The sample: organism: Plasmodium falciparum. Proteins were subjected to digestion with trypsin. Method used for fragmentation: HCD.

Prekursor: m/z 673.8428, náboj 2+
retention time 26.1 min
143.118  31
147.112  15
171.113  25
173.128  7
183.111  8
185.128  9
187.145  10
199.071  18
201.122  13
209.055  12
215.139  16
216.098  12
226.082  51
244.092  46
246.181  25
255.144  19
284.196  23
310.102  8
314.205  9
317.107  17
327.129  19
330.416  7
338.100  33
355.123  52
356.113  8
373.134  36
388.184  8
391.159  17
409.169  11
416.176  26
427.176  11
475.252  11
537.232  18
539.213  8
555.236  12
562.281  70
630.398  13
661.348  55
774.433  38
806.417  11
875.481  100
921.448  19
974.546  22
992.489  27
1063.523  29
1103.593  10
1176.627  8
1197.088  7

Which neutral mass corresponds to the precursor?
In daltons, 1345.671, from (m/z − 1.00728) × 2.

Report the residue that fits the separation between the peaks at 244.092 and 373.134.
They sit 129.042 apart, and that matches glutamate (E) (residue mass 129.043).

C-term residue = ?
Residue: lysine (K).

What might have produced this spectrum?
1. ENEVTLVSNDVK (99%)

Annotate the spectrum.
147.112 y1 +K | 246.181 y2 +V | 475.252 y4 +ND | 562.281 y5 +S | 661.348 y6 +V | 774.433 y7 +L | 875.481 y8 +T | 974.546 y9 +V | 1103.593 y10 +E | 244.092 b2 +EN | 373.134 b3 +E | 226.082 b2-H2O | 355.123 b3-H2O | 555.236 b5-H2O | 216.098 a2 | 173.128 int(VT-CO) | 183.111 int(VT-H2O) | 187.145 int(TL-CO) | 201.122 int(VT) | 215.139 int(TL) | 314.205 int(VTL) | 317.107 int(SND) | 416.176 int(VSND)
Likely interfering peptide: GILAADESTQTIK (2+), giving 171.113 b2 | 284.196 b3 | 921.448 y8 | 992.489 y9 | 1063.523 y10